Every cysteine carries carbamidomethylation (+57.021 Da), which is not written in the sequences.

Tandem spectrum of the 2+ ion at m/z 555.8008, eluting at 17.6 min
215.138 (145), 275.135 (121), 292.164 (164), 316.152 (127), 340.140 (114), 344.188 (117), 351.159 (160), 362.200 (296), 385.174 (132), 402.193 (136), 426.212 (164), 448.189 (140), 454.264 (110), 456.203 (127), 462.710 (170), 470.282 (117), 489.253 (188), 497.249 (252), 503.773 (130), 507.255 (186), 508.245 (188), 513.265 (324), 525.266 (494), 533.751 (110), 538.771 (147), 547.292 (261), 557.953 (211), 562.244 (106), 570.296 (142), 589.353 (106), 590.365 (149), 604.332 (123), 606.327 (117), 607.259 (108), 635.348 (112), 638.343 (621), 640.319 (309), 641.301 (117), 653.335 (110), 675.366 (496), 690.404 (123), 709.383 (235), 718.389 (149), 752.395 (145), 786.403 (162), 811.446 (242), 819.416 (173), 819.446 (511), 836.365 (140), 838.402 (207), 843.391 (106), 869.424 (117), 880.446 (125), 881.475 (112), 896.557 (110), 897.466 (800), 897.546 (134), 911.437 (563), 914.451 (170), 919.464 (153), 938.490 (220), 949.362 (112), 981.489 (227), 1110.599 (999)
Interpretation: KYTEITEVK, probability 0.90
Molecular formula: C50H83N11O17
Precursor mass error: -8.8 ppm
Matched intensity: 18%
Bonds covered: 4 of 8
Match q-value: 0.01
Measured neutral mass: 1109.587 Da
Order taken from the database: K1-Y2, T6-K9
Fragment annotation: 275.135 b2-17 | 292.164 b2 | 547.292 prec-17^2 | 589.353 y5 | 635.348 b5 | 718.389 y6 | 819.446 y7 | 1110.599 prec

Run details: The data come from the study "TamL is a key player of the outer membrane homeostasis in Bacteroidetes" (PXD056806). In terms of species, the sample is from Flavobacterium johnsoniae. Sample conditions: medium: CYE medium. Digestion enzyme: trypsin. Acquisition was done on timsTOF Pro.